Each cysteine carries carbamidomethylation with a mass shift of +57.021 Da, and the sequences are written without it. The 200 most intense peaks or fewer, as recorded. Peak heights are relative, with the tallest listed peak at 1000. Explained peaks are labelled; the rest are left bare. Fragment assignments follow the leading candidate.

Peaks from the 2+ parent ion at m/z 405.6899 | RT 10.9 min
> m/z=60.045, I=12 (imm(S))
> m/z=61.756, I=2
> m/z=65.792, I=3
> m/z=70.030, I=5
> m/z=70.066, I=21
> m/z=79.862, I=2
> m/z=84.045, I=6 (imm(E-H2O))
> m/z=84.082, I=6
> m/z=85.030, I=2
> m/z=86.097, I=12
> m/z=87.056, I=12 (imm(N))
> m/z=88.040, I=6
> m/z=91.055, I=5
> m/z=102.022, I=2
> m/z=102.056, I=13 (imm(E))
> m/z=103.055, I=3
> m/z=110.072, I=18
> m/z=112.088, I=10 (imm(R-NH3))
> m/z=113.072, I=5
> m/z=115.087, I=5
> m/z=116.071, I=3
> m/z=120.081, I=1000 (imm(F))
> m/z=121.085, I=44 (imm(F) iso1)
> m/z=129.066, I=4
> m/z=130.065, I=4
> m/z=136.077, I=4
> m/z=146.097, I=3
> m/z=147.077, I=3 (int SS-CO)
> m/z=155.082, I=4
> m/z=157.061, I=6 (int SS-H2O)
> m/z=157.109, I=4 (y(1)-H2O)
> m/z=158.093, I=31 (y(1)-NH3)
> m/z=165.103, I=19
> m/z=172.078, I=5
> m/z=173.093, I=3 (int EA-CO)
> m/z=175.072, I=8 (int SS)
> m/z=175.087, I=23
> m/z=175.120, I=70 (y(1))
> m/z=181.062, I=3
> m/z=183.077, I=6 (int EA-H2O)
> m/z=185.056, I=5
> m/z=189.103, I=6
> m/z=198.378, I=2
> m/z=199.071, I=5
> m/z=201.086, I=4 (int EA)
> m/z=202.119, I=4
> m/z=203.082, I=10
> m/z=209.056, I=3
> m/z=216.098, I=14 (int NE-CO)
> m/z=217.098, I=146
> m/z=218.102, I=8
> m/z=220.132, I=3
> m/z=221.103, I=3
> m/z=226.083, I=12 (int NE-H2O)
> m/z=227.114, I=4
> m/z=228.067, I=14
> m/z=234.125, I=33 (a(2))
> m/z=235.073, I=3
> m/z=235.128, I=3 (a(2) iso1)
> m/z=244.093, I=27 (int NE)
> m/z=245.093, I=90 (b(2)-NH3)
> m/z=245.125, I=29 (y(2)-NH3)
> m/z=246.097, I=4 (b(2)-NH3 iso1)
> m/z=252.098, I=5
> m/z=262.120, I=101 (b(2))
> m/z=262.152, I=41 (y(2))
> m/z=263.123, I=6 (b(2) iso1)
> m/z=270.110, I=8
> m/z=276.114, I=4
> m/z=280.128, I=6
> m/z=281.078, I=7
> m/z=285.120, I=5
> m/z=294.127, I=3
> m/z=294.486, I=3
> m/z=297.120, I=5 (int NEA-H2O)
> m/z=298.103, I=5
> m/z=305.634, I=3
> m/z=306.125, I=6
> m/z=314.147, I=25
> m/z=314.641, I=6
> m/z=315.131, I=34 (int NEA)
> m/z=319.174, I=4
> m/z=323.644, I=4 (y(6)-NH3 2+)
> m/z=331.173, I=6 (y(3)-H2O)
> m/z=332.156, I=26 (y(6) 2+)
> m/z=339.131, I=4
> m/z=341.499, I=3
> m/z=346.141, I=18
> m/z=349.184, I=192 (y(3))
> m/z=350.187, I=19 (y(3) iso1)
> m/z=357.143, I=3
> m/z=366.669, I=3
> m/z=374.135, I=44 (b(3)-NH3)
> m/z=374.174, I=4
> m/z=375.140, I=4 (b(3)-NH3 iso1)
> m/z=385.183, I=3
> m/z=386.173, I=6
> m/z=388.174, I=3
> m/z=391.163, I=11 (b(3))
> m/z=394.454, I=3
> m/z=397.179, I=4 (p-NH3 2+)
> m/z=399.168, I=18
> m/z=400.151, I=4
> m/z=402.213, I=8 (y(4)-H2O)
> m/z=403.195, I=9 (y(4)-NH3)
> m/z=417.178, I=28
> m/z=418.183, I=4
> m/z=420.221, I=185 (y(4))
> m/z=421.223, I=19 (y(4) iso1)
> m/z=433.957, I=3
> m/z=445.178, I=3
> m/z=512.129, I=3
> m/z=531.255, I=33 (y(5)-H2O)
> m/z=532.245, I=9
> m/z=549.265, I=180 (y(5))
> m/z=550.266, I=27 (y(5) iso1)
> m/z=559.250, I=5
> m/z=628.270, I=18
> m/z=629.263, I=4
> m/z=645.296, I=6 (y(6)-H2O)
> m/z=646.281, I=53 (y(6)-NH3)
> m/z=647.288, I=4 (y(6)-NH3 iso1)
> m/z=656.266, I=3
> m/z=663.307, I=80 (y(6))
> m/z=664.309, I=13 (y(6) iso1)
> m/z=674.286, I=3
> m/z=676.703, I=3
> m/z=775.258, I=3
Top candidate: FNEASSR - very high
Modified residues: none
Formula: C33H51N11O13
Matched intensity: 80%
Cleavages seen: 6 of 6
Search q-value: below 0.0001
Protein: Uncharacterized protein (FUG_LOCUS179025, A0A2H3GVB2)

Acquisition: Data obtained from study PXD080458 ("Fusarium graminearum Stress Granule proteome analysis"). The sample was sourced from Fusarium graminearum. Experimental condition: extract: stress granule-enriched fraction. The digest was prepared with trypsin. Instrument: Q Exactive.